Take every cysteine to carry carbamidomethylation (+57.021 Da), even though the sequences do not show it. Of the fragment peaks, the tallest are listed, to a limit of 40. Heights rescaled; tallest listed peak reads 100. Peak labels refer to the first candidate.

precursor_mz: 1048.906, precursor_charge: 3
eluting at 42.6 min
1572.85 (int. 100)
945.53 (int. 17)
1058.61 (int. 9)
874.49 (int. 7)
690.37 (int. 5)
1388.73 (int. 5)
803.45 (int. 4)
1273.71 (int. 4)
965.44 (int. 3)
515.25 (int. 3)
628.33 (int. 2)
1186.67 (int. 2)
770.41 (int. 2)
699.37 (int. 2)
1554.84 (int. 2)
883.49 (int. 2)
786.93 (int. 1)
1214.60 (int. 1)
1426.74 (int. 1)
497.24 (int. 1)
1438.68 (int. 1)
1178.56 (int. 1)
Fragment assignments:
y_21++	1186.67
y_23++	1273.71
b_14	1572.85
b_14++	786.93
b_14-H2O	1554.84
Peptide: AYKHVSSLRAQALM(+15.99)SADVKPEQFAILVR
Probability correct: 0.60
Measured neutral mass: 3143.696 Da

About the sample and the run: The specimen is from Arabidopsis thaliana. Experimental condition: strain: Col-0; time: 2.5 weeks growth; medium: soil, 16 hour photoperiod. The digesting enzyme was trypsin. Measured on Q Exactive.